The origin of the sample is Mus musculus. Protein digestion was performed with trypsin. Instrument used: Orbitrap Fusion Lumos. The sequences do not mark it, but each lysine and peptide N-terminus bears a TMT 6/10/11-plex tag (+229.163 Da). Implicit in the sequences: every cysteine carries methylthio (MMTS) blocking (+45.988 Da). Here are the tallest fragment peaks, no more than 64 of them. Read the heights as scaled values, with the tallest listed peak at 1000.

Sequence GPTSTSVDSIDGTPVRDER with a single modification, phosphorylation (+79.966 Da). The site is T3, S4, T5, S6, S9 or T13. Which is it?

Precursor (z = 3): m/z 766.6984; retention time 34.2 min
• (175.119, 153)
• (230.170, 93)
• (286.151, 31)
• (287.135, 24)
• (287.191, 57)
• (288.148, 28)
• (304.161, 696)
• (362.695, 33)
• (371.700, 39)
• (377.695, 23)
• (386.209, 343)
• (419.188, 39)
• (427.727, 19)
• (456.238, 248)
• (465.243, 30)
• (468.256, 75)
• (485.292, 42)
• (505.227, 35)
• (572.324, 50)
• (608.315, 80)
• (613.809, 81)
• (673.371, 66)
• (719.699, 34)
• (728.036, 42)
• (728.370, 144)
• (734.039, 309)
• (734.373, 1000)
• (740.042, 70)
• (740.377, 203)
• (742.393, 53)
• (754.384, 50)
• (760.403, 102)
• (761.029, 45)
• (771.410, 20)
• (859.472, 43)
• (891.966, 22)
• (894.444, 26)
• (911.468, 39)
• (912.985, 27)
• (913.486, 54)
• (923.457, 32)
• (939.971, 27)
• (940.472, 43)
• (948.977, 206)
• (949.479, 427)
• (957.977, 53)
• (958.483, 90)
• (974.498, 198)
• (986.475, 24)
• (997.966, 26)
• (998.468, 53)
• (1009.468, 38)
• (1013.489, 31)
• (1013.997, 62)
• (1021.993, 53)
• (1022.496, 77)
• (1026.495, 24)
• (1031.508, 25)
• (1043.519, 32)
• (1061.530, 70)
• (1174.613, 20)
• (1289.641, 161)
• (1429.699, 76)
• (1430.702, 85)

The location is T13: GPTSTSVDSIDGT(ph)PVRDER. The modification must be on T13, not on S9, to fit y8^2 at 505.227, b9 at 1061.530 and b11 at 1289.641. Looking at b6 at 760.403, b8 at 974.498 and b11 at 1289.641, the match is with T13, not with S6. b6 at 760.403, b8 at 974.498 and b11 at 1289.641 can be explained by T13 but not by T5.

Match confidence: firm, 99%
Peaks accounted for:
- y1, 175.119
- y2, 304.161
- y3, 419.188
- y4^2, 288.148
- y6, 771.410
- y6^2, 386.209
- y8^2, 505.227
- b1, 287.191
- b3, 485.292
- b4, 572.324
- b5, 673.371
- b6, 760.403
- b7, 859.472
- b8, 974.498
- b9, 1061.530
- b10, 1174.613
- b11, 1289.641
- b17^2, 997.966
- y2-H2O, 286.151
- y2-NH3, 287.135
- y6-NH3, 754.384
- y6-NH3^2, 377.695
- y7-H3PO4^2, 427.727
- y8-H3PO4, 911.468
- y8-H3PO4^2, 456.238
- y9-H3PO4, 1026.495
- y11-H3PO4^2, 613.809
- b6-H2O, 742.393
- b9-H2O, 1043.519
- b13-H3PO4, 1429.699
- b17-H3PO4^2, 948.977
- b18-H3PO4^2, 1013.489
- prec-H3PO4^3, 734.039
- prec-NH3^3, 761.029
- int(PVRD), 468.256
- intact tag, 230.170
- b17-H3PO4^2+i, 949.479
- b17^2+i, 998.468
- b18-H3PO4^2+i, 1013.997
- b13-H3PO4+i, 1430.702